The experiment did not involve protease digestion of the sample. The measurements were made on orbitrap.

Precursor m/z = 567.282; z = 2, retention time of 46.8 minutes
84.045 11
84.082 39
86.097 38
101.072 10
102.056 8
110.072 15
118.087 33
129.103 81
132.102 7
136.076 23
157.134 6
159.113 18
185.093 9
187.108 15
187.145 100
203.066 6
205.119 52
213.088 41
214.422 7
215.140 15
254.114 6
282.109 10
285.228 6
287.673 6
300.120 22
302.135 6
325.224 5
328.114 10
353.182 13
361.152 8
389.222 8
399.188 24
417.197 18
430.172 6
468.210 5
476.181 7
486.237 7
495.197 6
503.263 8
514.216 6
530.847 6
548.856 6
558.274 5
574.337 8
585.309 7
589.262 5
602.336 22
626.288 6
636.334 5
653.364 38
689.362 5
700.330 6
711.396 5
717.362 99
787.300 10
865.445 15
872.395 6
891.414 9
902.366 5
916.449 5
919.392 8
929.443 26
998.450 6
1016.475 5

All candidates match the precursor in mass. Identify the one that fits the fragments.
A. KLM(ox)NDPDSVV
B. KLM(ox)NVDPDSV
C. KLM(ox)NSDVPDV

Answer: B (KLM(ox)NVDPDSV).

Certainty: confident, 99%
Fragment assignments:
84.082: K-NH3 immonium
86.097: L/I immonium
118.087: y(1)+
187.108: y(2)-H2O+
205.119: y(2)+
282.109: PDS-H2O internal
300.120: PDS internal
302.135: y(3)-H2O+
325.224: b(3)-CH4SO+
328.114: DPD internal
361.152: M(ox)NV internal
389.222: b(3)+
399.188: y(4)-H2O+
417.197: y(4)+
476.181: M(ox)NVD internal
486.237: b(4)-NH3+
503.263: b(4)+
514.216: y(5)-H2O+
558.274: precursor-H2O++
574.337: a(5)+
585.309: b(5)-NH3+
602.336: b(5)+
653.364: b(6)-CH4SO+
689.362: a(6)+
700.330: b(6)-NH3+
717.362: b(6)+
865.445: b(8)-CH4SO+
929.443: b(8)+
1016.475: b(9)+